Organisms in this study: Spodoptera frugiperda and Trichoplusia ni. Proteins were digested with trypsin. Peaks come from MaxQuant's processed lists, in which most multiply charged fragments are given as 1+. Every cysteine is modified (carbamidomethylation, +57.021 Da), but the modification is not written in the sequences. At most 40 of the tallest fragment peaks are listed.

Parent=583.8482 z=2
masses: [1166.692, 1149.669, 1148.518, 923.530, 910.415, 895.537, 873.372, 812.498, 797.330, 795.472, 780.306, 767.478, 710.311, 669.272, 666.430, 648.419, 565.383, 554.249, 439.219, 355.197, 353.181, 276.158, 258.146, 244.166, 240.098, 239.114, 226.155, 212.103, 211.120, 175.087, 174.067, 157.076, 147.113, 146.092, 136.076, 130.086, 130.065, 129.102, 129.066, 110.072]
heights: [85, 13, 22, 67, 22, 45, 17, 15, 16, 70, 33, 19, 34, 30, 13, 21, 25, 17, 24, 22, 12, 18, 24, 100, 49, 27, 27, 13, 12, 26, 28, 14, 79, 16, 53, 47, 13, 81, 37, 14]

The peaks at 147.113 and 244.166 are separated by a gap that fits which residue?
The interval measures 97.053 and matches proline (P), residue mass 97.053.

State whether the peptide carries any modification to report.
No modification to report.

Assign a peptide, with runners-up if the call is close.
* RVPLVTEQPK, secure, 99%

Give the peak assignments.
{"y1": 147.113, "y2": 244.166, "b5": 565.383, "b6": 666.430, "b7": 795.472, "b8": 923.530, "y1-H2O": 129.102, "y1-NH3": 130.086, "y2-H2O": 226.155, "y3-NH3": 355.197, "b6-H2O": 648.419, "a7": 767.478, "a8": 895.537, "prec": 1166.692}

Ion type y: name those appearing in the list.
y1 and y2.

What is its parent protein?
Lipid storage droplets surface-binding protein 2 isoform X1 (LOC118269580, A0A2H1W2F2, Spodoptera frugiperda), residues 89 to 98.